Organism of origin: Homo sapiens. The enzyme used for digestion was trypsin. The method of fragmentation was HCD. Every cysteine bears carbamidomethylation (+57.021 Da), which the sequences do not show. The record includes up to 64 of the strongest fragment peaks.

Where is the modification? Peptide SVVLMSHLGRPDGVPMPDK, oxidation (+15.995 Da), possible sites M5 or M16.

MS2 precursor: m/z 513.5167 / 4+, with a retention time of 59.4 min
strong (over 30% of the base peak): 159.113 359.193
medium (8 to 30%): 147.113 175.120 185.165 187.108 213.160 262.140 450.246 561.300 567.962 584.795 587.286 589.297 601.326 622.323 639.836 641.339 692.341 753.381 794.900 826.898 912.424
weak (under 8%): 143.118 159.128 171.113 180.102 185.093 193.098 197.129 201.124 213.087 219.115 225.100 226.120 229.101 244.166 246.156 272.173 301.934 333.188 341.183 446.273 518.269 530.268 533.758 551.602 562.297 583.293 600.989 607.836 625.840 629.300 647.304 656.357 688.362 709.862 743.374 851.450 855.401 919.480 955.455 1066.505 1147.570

Placement on M5 fits y11^2+ at 584.795, y5 at 587.286 and y14^2+ at 753.381; placement on M16 does not. The location is M5: SVVLM[Oxidation]SHLGRPDGVPMPDK.

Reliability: 0.99
Peak identities:
- 147.113: y1
- 262.140: y2
- 359.193: y3
- 180.102: y3^2+
- 587.286: y5
- 743.374: y7
- 955.455: y9
- 584.795: y11^2+
- 641.339: y12^2+
- 709.862: y13^2+
- 753.381: y14^2+
- 826.898: y15^2+
- 551.602: y15^3+
- 589.297: y16^3+
- 622.323: y17^3+
- 187.108: b2
- 341.183: y3-H2O
- 794.900: y15-CH4SO^2+
- 159.113: a2
- 143.118: internal LG-CO
- 171.113: internal LG
- 185.093: internal PD-CO
- 185.165: internal VL-CO
- 197.129: internal VP
- 213.087: internal PD
- 213.160: internal VL
- 225.100: internal SH
- 229.101: internal PM